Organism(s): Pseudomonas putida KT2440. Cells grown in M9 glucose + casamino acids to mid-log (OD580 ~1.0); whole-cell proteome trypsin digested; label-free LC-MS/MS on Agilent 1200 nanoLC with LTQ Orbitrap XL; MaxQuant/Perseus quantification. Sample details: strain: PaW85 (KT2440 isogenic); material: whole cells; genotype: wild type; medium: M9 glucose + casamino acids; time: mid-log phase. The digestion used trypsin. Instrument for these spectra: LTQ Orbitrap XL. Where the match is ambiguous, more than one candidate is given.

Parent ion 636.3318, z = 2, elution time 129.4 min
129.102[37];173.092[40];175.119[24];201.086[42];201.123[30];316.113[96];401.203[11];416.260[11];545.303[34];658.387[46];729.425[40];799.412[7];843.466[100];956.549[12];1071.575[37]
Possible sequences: {"AEDINALEQIR": "very high, 99%"}
Elemental formula: C53H90N16O20 | Monoisotopic mass: 1270.6517 Da | Share of listed intensity explained: 85% | Backbone bonds with an ion: 8 of 10 | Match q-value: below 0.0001 | Source protein: Phenylalanine--tRNA ligase alpha subunit (pheS, Q88K23) | Position in protein: 18-28 | Measured neutral mass: 1270.649 Da
Annotation:
129.102[37] "unknown";173.092[40] "a2";175.119[24] "y1";201.086[42] "b2";201.123[30] "unknown";316.113[96] "b3";401.203[11] "unknown";416.260[11] "y3";545.303[34] "y4";658.387[46] "y5";729.425[40] "y6";799.412[7] "unknown";843.466[100] "y7";956.549[12] "y8";1071.575[37] "y9"